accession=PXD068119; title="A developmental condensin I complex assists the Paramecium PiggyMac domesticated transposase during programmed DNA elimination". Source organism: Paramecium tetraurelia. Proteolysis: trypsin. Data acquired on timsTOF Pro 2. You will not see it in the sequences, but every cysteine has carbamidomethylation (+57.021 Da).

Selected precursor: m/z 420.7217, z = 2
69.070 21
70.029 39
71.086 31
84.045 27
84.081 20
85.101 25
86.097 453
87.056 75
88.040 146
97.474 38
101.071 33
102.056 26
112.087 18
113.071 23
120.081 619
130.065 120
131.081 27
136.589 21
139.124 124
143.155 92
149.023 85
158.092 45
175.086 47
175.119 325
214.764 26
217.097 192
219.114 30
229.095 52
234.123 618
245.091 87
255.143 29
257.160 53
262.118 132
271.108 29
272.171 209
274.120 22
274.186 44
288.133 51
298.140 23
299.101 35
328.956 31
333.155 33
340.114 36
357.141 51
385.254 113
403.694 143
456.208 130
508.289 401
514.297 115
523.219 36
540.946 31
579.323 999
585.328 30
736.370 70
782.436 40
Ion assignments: 579.323 (y5), 120.081 (imm(F)), 234.123 (a2), 508.289 (y4), 175.119 (y1), 262.118 (b2), 245.091 (b2-17), 87.056 (a1), 257.160 (y2-17), 158.092 (y1-17), 274.186 (y2), 333.155 (b3), 219.114 (internal FA), 112.087 (imm(R-17))
Likeliest peptide: NFASFVR, probability 80% / something else, probability 20%
Measured neutral mass: 839.429 Da